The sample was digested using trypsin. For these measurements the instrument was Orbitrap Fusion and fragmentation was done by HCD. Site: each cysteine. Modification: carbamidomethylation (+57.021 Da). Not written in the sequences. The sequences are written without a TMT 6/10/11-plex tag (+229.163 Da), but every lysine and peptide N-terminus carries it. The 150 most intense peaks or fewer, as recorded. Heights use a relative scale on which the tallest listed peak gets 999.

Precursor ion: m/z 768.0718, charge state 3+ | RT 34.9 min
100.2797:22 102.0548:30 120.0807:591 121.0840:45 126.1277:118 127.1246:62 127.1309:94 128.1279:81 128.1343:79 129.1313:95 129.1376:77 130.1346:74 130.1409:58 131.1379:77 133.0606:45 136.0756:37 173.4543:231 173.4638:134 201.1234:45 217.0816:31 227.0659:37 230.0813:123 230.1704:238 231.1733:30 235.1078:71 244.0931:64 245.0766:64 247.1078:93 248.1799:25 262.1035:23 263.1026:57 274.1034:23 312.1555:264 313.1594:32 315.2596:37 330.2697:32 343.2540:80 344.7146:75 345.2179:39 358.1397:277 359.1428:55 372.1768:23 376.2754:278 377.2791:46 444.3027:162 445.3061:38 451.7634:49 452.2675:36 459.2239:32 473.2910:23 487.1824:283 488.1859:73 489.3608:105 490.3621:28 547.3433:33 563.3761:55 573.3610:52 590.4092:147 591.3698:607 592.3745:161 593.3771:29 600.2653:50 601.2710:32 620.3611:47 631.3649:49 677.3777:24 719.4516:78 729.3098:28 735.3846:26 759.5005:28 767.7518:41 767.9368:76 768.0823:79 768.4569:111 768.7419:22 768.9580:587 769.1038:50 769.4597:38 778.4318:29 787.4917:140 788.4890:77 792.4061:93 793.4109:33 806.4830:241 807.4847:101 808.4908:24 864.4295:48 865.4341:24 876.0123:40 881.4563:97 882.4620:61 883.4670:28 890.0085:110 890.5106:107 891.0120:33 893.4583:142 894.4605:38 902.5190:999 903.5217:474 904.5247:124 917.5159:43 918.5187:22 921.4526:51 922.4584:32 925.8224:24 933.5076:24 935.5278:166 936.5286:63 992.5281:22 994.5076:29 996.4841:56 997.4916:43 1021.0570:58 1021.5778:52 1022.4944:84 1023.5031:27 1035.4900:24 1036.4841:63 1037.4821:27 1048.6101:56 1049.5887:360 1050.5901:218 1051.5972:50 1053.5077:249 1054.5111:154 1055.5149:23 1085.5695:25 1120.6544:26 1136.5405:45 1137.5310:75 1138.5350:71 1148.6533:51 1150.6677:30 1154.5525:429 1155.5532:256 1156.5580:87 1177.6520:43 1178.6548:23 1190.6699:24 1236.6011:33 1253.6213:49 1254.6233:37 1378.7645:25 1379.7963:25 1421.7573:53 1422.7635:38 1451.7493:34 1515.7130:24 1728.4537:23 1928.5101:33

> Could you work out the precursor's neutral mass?
Neutral mass: 2301.194 Da; formula: (m/z − 1.00728) × 3.

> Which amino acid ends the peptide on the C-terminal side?
That is asparagine (N).

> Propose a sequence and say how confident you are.
ITFPVDFVTGDKFDEN (99%)

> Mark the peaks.
902.5190 is b6, 591.3698 is b3, 120.0807 is imm(F), 903.5217 is b6 13C, 1154.5525 is y8, 1049.5887 is b7, 312.1555 is int(PVD), 1155.5532 is y8 13C, 1053.5077 is y7, 230.1704 is whole tag, 1050.5901 is b7 13C, 444.3027 is b2, 592.3745 is b3 13C, 1054.5111 is y7 13C, 787.4917 is b5, 904.5247 is b6 13C2, 126.1277 is tag reporter, 890.0085 is b12 2+, 890.5106 is b12 2+ 13C, 881.4563 is y5, 129.1313 is tag reporter, 127.1309 is tag reporter, 1156.5580 is y8 13C2, 128.1279 is tag reporter, 343.2540 is b1, 128.1343 is tag reporter, 788.4890 is b5 13C, 131.1379 is tag reporter, 129.1376 is tag reporter, 1137.5310 is y8-NH3, 130.1346 is tag reporter, 235.1078 is int(DF-CO), 1138.5350 is y8-NH3 13C, 244.0931 is y2-H2O, 245.0766 is y2-NH3, 1036.4841 is y7-NH3, 127.1246 is tag reporter, 882.4620 is y5 13C, 130.1409 is tag reporter, 1021.0570 is b14 2+, 263.1026 is int(DF), 996.4841 is y6, 563.3761 is a3, 1421.7573 is b11, 573.3610 is b3-H2O, 1148.6533 is b8, 1051.5972 is b7 13C2, 1253.6213 is y9, 631.3649 is int(TGDK), 864.4295 is y5-NH3, 620.3611 is int(DKF), 133.0606 is y1, 121.0840 is imm(F) 13C, 201.1234 is int(VT), 1136.5405 is y8-H2O, 997.4916 is y6 13C, 1422.7635 is b11 13C, 445.3061 is b2 13C, 315.2596 is a1, 1254.6233 is y9 13C, 891.0120 is b12 2+ 13C2, 1236.6011 is y9-NH3, 313.1594 is int(PVD) 13C, 459.2239 is int(FPVD), 102.0548 is imm(E), 231.1733 is whole tag 13C, 593.3771 is b3 13C2, 759.5005 is a5, 883.4670 is y5 13C2, 1037.4821 is y7-NH3 13C, 1120.6544 is a8, 735.3846 is int(DKFD), 1085.5695 is b15 2+, 865.4341 is y5-NH3 13C, 1515.7130 is y11, 1035.4900 is y7-H2O, 677.3777 is int(GDKF), 262.1035 is y2, 1055.5149 is y7 13C2, 274.1034 is int(TGD), 473.2910 is int(DK)

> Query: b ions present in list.
b1, b2, b3, b5, b6, b7, b8, b11, b12, b14 and b15.